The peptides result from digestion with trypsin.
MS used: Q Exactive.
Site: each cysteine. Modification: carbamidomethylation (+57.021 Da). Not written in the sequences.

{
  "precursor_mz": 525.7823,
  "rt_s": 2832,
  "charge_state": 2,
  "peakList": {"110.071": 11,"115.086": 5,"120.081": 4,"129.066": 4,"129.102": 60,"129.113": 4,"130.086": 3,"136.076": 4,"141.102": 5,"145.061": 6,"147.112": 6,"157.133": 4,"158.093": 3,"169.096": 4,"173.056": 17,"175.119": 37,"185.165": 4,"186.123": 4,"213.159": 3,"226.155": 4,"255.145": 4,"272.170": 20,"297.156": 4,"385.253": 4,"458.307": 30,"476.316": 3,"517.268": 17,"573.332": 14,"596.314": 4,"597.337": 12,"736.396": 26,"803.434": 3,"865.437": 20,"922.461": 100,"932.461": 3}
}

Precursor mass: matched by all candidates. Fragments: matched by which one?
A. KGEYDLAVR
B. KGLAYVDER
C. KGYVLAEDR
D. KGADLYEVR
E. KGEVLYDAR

A, KGEYDLAVR.

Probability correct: 0.99
Ions assigned:
129.11,Imm-R
136.08,Imm-Y
158.09,y1-NH3
169.10,b2-NH3
175.12,y1
186.12,b2
297.16,b3-H2O
458.31,y4
517.27,precursor-NH3^2
573.33,y5
736.40,y6
865.44,y7
922.46,y8